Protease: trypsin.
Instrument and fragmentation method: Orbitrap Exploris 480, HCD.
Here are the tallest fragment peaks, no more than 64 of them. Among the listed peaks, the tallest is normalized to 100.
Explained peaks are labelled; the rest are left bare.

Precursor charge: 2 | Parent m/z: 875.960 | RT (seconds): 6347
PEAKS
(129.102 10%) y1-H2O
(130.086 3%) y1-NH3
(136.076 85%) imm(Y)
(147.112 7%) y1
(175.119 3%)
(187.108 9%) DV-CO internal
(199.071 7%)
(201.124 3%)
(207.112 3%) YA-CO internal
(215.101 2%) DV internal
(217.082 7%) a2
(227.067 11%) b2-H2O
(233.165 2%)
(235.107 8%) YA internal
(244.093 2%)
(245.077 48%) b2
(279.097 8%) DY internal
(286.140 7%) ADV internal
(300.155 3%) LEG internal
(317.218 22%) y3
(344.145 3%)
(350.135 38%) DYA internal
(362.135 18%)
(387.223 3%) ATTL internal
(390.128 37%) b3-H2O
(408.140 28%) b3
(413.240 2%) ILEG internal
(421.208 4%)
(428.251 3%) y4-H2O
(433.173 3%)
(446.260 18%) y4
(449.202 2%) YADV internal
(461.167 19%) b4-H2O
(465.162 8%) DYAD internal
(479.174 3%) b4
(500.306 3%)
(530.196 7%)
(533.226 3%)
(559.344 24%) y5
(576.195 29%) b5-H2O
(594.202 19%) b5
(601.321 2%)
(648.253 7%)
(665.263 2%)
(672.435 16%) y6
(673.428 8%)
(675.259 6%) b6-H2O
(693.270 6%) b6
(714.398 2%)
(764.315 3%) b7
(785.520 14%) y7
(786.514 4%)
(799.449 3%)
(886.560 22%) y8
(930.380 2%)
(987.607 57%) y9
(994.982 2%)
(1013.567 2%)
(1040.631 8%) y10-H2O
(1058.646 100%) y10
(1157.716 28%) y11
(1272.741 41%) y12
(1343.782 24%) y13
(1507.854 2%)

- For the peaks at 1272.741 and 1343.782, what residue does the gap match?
  The gap equals 71.041 and corresponds to alanine (A), which has a residue mass of 71.037.

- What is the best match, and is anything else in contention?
  1) EDYADVATTLILEGIK | 99%

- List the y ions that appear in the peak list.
  y1, y3, y4, y5, y6, y7, y8, y9, y10, y11, y12 and y13.

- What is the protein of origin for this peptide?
  Transcriptional regulator, TetR family (Pden_4802, A1BBG9), residues 181 to 196.

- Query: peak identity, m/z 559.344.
  The peak at m/z 559.344 comes from y5, that is, the last 5 residues (LEGIK), charge 1+.

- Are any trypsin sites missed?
  Missed cleavages: none.